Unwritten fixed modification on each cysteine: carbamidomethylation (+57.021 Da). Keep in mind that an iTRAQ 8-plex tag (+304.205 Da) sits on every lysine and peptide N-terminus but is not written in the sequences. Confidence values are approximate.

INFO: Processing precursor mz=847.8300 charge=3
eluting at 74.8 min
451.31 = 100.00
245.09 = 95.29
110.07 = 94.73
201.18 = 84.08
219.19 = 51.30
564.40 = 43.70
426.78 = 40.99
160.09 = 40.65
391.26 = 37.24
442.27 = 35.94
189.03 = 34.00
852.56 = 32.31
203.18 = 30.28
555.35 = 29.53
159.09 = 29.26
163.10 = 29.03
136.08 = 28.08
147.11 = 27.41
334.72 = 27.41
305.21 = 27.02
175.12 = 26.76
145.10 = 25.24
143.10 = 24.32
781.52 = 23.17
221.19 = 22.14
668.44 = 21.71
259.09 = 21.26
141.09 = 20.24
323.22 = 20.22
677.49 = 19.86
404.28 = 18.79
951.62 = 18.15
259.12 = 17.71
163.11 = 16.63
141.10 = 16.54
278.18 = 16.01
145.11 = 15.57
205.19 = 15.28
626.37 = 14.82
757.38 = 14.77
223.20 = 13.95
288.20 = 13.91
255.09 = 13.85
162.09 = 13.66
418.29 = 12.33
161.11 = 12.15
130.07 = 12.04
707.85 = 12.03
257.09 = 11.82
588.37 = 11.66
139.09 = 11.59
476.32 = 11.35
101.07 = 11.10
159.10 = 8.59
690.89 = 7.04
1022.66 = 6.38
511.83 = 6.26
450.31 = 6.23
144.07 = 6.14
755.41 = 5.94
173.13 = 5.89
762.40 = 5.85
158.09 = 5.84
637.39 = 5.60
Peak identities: 451.31 y1 | 110.07 imm. H | 564.40 y2 | 426.78 b5++ | 391.26 b4++ | 442.27 b1 | 852.56 b5 | 555.35 b2 | 334.72 b3++ | 305.21 cleaved tag | 781.52 b4 | 668.44 b3 | 677.49 y3 | 951.62 b6 | 278.18 b2++ | 626.37 b9++ | 476.32 b6++ | 101.07 imm. Q | 690.89 b10++ | 1022.66 b7 | 511.83 b7++ | 755.41 b11++
Candidate: HILLAVANDEELNQLLK
Match confidence: almost certain, 99%
Modifications: only the fixed ones | Precursor error: -4.2 ppm | Explained intensity: 41% | Cleavages seen: 13 of 16 | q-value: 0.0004 | Neutral mass: 2540.468 Da | Order taken from the database: N8-D9, L12-Q14

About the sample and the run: Species: Homo sapiens. Tissue ground in liquid nitrogen, extracted in SDS/DTT/Tris buffer at 95 °C with sonication, tryptic digestion, iTRAQ labelling, LC-MS/MS on a Q Exactive. Experimental condition: material: uterosacral ligament connective tissue. For digestion, trypsin was used. The instrument used was Q Exactive.